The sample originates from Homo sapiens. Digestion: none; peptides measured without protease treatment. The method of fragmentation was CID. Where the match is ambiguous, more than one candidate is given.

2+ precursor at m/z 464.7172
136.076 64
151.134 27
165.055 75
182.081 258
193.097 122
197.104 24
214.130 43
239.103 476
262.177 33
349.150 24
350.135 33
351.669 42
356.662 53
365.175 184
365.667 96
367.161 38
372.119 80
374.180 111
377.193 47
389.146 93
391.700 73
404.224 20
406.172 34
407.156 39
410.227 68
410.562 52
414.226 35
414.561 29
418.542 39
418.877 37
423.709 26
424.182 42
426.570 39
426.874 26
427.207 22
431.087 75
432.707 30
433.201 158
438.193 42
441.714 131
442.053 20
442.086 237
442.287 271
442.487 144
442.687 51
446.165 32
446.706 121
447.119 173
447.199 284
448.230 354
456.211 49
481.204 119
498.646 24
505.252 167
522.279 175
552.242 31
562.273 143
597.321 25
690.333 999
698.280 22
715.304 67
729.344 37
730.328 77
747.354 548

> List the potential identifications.
1) GRYAGGQGY | 99%

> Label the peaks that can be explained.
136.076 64 imm Y
151.134 27 n/a
165.055 75 n/a
182.081 258 y1
193.097 122 n/a
197.104 24 b2-NH3
214.130 43 b2
239.103 476 y2
262.177 33 n/a
349.150 24 y3-H2O
350.135 33 y3-NH3
351.669 42 n/a
356.662 53 n/a
365.175 184 b8-H2O^2
365.667 96 b8-NH3^2
367.161 38 y3
372.119 80 n/a
374.180 111 b8^2
377.193 47 b3
389.146 93 n/a
391.700 73 n/a
404.224 20 n/a
406.172 34 y4-H2O
407.156 39 y4-NH3
410.227 68 n/a
410.562 52 n/a
414.226 35 n/a
414.561 29 n/a
418.542 39 n/a
418.877 37 n/a
423.709 26 n/a
424.182 42 y4
426.570 39 n/a
426.874 26 n/a
427.207 22 n/a
431.087 75 n/a
432.707 30 n/a
433.201 158 n/a
438.193 42 n/a
441.714 131 n/a
442.053 20 n/a
442.086 237 n/a
442.287 271 n/a
442.487 144 n/a
442.687 51 n/a
446.165 32 n/a
446.706 121 n/a
447.119 173 n/a
447.199 284 n/a
448.230 354 b4
456.211 49 n/a
481.204 119 y5
498.646 24 n/a
505.252 167 b5
522.279 175 n/a
552.242 31 y6
562.273 143 b6
597.321 25 n/a
690.333 999 b7
698.280 22 y7-NH3
715.304 67 y7
729.344 37 b8-H2O
730.328 77 b8-NH3
747.354 548 b8

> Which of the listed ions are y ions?
y1, y2, y3, y4, y5, y6 and y7.

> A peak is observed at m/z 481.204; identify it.
The peak at m/z 481.204 is y5: the last 5 residues (GGQGY), charge 1+.